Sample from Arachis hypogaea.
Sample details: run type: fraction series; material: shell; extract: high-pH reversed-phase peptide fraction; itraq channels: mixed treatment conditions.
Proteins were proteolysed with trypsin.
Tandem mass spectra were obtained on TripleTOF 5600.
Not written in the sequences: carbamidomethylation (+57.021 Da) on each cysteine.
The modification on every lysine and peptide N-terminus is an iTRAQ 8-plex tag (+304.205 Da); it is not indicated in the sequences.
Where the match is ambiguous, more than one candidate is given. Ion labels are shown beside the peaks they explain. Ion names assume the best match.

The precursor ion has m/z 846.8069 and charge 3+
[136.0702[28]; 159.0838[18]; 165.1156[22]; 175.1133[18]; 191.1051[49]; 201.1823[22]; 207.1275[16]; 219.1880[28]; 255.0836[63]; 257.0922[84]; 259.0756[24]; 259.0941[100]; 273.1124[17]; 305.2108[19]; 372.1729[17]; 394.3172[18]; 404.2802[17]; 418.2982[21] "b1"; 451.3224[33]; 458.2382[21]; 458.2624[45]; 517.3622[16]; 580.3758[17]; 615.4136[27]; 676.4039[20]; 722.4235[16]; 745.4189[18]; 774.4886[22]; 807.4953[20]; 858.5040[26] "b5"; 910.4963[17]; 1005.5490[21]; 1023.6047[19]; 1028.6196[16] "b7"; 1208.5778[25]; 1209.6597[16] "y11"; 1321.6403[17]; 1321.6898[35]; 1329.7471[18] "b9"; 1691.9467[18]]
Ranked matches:
- IFVHGLGWDTTAETLISAFR | 0.60
Observed mass: 2537.399 Da